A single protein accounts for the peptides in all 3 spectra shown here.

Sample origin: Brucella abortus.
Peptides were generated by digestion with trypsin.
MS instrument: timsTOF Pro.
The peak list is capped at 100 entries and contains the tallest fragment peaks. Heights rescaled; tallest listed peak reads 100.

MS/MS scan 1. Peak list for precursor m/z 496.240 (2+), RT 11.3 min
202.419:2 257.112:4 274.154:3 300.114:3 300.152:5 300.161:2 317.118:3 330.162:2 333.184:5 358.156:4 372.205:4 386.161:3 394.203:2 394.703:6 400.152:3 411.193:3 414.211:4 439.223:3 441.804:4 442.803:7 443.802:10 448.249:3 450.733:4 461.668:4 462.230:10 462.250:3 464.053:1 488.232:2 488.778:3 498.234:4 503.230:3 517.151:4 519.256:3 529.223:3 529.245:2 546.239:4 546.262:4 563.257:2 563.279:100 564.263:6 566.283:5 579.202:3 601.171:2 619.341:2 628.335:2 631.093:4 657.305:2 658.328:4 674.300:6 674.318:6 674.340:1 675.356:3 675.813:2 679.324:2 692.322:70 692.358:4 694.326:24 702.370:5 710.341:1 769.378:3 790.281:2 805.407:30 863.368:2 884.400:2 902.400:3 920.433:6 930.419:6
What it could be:
#1 ADLETESAR (prob. 99%)
Interpreted peaks: 333.184 (y3) | 462.230 (y4) | 563.279 (y5) | 692.322 (y6) | 805.407 (y7) | 920.433 (y8) | 300.152 (b3) | 674.318 (y6-H2O) | 394.203 (y7-H2O++)

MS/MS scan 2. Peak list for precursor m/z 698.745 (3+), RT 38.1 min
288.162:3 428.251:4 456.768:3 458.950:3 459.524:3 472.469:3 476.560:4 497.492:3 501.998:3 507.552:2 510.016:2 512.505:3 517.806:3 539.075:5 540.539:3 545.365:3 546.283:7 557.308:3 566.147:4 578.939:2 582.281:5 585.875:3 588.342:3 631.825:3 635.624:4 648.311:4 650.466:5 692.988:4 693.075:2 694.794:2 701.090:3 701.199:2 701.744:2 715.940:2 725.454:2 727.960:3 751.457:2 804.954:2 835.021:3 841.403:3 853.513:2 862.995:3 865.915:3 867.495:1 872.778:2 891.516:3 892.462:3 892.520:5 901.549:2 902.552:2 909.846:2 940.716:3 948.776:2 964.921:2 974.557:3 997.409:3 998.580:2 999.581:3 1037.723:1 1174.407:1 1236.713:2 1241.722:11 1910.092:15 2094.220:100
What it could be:
#1 ALKGELIQKDPNLEALITK (prob. 99%)
Interpreted peaks: 545.365 (y5) | 901.549 (y8) | 998.580 (y9) | 557.308 (y10++) | 1241.722 (y11) | 862.995 (y15++) | 891.516 (y16++) | 1910.092 (y17) | 725.454 (b7) | 853.513 (b8) | 867.495 (b16++) | 974.557 (b18++) | 588.342 (b11-H2O++) | 693.075 (precursor-NH3+++) | 2094.220 (precursor) | 999.581 (y9 isotope)

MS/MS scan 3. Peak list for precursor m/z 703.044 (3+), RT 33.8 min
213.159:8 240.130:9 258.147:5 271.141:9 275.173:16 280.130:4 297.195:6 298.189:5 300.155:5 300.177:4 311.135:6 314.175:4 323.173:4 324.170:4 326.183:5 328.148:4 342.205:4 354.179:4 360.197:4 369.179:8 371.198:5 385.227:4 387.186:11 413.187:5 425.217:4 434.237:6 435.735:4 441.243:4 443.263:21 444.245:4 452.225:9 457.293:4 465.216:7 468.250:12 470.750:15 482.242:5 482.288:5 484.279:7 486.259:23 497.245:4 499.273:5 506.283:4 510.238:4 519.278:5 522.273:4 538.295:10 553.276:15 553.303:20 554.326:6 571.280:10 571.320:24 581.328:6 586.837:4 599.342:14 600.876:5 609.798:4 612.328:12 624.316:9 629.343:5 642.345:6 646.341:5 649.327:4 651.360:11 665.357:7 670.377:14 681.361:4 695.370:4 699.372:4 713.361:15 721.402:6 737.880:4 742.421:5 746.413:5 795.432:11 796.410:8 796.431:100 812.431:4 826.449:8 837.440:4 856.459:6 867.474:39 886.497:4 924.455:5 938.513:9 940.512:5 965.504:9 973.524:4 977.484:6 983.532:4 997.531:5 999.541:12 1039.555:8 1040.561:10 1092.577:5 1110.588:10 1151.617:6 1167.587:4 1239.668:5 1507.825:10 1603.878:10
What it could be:
#1 SVAEVLAAQAGATAAPQQPAKQ (prob. 99%)
Interpreted peaks: 275.173 (y2) | 443.263 (y4) | 571.320 (y5) | 699.372 (y6) | 796.431 (y7) | 867.474 (y8) | 434.237 (y8++) | 938.513 (y9) | 1039.555 (y10) | 1110.588 (y11) | 258.147 (b3) | 387.186 (b4) | 486.259 (b5) | 599.342 (b6) | 670.377 (b7) | 940.512 (b10) | 997.531 (b11) | 1092.577 (y11-H2O) | 1603.878 (y17-H2O) | 240.130 (b3-H2O) | 369.179 (b4-H2O) | 468.250 (b5-H2O) | 581.328 (b6-H2O) | 1151.617 (b13-H2O) | 213.159 (int(VL)) | 271.141 (int(AAQ)) | 297.195 (int(PAK)) | 300.155 (int(VAE)) | 342.205 (int(EVL)) | 354.179 (int(PQQ)) | 425.217 (int(APQQ)) | 1040.561 (y10 isotope)

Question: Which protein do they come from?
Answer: DUF2059 domain-containing protein (BruAb1_1016, Q57DB8).

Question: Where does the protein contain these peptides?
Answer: ALKGELIQKDPNLEALITK (62-80), ADLETESAR (94-102), SVAEVLAAQAGATAAPQQPAKQ (157-178).

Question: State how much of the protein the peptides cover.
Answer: Coverage by residue: 50 of 178 (28%).